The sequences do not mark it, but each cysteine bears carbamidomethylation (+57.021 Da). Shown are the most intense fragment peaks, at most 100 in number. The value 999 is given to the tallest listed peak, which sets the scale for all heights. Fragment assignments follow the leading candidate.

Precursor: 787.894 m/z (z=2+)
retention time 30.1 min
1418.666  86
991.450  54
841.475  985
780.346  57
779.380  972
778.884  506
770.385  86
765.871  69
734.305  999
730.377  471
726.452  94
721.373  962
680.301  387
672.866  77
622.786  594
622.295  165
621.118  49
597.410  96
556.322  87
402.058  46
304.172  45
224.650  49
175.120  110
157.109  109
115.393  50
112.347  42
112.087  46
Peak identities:
734.305: y(6)
841.475: b(7)
779.380: precursor-NH3++
721.373: b(12)++
778.884: precursor-H2O++
597.410: b(5)
726.452: b(6)
556.322: b(9)++
1418.666: y(12)
112.087: imm R-NH3
Plausible peptides: {"RTIIIEDNRSQDD": "99%"}
Formula: C63H107N21O26
Calculated mass: 1573.7696 Da
Intensity explained: 66%
Cleavages seen: 6 of 12
Species: Homo sapiens
Neutral mass: 1573.773 Da

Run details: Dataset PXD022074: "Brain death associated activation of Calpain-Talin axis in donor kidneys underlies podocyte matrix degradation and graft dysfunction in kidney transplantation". Species of origin: Homo sapiens. Sample conditions: run type: fraction series; material: kidney cortex biopsy, pooled; fraction: gel slice 21. Protein cleavage by trypsin. MS/MS acquired on Q Exactive HF.